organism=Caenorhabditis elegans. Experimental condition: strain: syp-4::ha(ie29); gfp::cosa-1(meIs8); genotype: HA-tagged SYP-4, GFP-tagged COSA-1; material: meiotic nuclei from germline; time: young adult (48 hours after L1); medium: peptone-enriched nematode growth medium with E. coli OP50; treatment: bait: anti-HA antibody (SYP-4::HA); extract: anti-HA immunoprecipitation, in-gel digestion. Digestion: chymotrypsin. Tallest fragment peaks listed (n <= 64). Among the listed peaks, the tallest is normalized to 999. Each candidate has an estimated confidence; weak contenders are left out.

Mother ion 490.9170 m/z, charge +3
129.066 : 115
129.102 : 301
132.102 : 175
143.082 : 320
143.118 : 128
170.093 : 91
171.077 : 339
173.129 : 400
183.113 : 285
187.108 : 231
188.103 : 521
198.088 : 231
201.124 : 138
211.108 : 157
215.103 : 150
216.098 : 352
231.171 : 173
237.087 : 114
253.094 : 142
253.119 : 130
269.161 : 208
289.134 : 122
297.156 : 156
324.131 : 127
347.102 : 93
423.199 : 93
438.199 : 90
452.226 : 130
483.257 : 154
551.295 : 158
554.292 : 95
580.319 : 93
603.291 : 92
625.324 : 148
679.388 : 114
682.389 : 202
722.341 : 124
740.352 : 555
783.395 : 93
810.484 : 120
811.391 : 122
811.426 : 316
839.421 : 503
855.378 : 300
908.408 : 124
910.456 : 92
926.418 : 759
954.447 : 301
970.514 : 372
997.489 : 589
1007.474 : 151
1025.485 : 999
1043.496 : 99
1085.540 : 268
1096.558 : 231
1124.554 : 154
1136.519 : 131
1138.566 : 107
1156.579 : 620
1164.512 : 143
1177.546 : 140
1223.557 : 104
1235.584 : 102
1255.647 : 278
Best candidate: NTVADC(cam)KKAHDVL
Confidence in the match: near certain, 99%
Modified residues: carbamidomethylation on C6
Formula: C61H103N19O21S
Monoisotopic mass: 1469.7297 Da
Precursor mass error: -0.3 ppm
Share of listed intensity explained: 30%
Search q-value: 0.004
Taxon: Caenorhabditis elegans
Observed mass: 1469.729 Da
Residues whose order the peaks leave open: N1-T2, H10-D11
Peak identities:
y1: 132.102
a2: 188.103
b2-H2O: 198.088
b2: 216.098
y2: 231.171
b3-H2O: 297.156
internal AHD: 324.131
internal ADC(cam): 347.102
internal AHDV: 423.199
internal KAHD: 452.226
y4: 483.257
y5: 554.292
y6: 682.389
y7: 810.484
y8: 970.514
y9: 1085.540
y10-H2O: 1138.566
y10: 1156.579
b11-NH3: 1223.557
y11: 1255.647